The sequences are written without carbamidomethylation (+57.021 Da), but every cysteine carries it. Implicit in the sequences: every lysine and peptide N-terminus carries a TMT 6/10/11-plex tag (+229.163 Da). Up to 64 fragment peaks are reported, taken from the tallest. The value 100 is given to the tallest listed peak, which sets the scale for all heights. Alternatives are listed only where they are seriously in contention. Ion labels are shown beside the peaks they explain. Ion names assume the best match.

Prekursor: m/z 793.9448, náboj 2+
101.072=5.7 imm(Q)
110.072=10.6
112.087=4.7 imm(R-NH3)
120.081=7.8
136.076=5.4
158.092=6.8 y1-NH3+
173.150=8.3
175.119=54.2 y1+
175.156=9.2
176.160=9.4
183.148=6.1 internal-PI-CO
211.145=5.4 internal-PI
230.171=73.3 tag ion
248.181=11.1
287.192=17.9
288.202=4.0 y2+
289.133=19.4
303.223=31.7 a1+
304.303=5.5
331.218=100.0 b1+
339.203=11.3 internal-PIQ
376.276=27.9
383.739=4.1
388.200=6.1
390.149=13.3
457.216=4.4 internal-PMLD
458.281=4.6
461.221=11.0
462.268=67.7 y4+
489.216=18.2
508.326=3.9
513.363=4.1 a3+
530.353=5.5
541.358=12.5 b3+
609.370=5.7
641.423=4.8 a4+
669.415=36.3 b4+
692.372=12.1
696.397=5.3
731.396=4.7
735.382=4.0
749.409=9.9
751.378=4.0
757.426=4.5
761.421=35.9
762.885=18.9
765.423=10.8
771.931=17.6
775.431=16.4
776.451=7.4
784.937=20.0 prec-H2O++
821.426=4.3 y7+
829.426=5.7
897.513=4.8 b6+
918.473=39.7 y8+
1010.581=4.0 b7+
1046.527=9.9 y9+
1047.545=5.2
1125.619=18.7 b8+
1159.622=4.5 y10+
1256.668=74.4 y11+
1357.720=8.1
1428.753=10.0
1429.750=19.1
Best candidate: TPIQPMLDSSIR, very high
Formula: C66[13C]4H120N17[15N]O21S; Monoisotopic mass: 1585.8701 Da; Mass error: +3.1 ppm; Explained intensity: 60%; Precursor neutral mass: 1585.875 Da; Order not shown by the fragments: none

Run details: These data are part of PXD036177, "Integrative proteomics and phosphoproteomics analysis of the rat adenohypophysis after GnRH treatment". Sampled organism(s): Rattus norvegicus. The sample: material: adenohypophysis; multiplexed conditions: negative control and GnRH (gonadorelin) treated. The digest was prepared with trypsin. Acquisition: HCD on Q Exactive HF.